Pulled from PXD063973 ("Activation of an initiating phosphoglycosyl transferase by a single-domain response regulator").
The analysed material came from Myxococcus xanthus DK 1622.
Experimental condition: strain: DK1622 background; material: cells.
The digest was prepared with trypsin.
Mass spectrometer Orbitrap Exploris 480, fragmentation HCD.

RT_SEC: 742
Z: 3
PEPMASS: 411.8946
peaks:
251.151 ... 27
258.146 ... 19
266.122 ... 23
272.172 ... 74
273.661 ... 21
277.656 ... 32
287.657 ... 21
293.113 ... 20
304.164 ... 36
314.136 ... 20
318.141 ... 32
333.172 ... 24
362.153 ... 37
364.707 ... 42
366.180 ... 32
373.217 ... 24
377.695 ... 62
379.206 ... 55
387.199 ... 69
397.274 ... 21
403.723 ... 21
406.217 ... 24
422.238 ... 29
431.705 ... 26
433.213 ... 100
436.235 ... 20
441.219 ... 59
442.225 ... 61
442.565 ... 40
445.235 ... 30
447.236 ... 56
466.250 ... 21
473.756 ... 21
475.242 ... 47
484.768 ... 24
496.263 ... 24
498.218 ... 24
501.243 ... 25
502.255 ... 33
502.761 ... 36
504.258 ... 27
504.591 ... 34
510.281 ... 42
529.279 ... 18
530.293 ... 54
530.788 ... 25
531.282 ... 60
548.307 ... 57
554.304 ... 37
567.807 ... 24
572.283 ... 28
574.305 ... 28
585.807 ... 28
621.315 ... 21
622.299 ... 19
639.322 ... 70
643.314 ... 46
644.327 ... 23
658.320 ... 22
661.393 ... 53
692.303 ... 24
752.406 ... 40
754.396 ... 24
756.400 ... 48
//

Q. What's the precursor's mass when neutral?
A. 1232.662 Da; that is (m/z − 1.00728) times 3.

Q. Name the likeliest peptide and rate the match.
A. VLQHLAANPDR (near certain, 99%)

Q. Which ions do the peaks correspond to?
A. 387.199: y(3), 501.243: y(4), 572.283: y(5), 643.314: y(6), 756.400: y(7), 447.236: y(8)++, 567.807: y(10)++, 530.293: b(10)++, 502.255: y(9)-H2O++, 406.217: prec-NH3+++, 502.761: y(9)-H2O++ iso1